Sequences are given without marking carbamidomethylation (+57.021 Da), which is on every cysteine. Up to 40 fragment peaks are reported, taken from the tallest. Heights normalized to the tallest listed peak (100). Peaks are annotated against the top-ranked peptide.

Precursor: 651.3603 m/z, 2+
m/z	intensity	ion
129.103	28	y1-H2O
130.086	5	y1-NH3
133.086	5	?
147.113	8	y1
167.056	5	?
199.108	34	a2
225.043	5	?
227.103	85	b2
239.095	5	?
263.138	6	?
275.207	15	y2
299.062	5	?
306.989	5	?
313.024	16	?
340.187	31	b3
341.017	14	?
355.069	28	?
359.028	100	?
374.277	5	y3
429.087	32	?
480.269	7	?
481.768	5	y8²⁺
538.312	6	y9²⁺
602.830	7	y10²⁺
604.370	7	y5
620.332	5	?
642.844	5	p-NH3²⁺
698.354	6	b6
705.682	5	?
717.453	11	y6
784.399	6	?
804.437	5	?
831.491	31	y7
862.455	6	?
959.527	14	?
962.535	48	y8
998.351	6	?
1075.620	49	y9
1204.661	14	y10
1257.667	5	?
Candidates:
1. PEIMNITEVKK	secure, 99%
Modifications: none
Calculated mass: 1300.7061 Da
Precursor mass error: -0.0 ppm
Bond coverage: 9 of 10
Protein match: EKC/KEOPS complex subunit TPRKB (TPRKB, Q9Y3C4)
Residues: 137-147
Measured neutral mass: 1300.706 Da

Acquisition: The sample was taken from Homo sapiens. The peptide ions were fragmented by HCD.